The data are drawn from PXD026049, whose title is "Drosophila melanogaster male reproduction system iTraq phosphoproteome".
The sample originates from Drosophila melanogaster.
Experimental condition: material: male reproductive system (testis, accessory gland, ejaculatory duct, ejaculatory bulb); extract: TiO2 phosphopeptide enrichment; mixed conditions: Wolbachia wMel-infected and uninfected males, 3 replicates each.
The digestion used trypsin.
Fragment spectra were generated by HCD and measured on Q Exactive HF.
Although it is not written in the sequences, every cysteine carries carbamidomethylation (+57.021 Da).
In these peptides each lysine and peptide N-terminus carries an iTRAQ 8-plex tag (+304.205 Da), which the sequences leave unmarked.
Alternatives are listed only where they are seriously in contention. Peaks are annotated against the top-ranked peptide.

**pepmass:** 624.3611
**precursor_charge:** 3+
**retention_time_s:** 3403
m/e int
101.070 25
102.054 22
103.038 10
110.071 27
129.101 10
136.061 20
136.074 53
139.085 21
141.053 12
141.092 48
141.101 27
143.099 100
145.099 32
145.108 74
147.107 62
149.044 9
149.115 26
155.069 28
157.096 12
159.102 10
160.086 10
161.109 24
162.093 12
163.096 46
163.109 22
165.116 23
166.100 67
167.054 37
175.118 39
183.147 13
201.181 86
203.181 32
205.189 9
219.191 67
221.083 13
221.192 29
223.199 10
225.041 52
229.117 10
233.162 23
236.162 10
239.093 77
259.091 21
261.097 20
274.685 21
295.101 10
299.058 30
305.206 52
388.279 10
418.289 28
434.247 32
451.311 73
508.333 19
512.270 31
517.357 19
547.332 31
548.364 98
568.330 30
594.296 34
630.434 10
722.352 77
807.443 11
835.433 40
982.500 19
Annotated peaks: 451.311 (y1+ +K) | 548.364 (y2+ +P) | 274.685 (y2++) | 594.296 (b3+ +SSD) | 722.352 (b4+ +Q) | 835.433 (b5+ +L) | 982.500 (b6+ +F) | 807.443 (a5+) | 101.070 (immonium Q) | 305.206 (whole tag)
Assignment: SSDQLFIDLPK, 99%
Modifications: only the fixed ones
Molecular formula: C71[13C]14H139N19[15N]2O25
Theoretical neutral mass: 1870.0661 Da
Precursor mass error: -2.5 ppm
Backbone bonds with an ion: 6 of 10
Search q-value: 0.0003
Protein match: Methionine--tRNA ligase, cytoplasmic (MetRS, A1ZBE9)
Protein positions: 438-448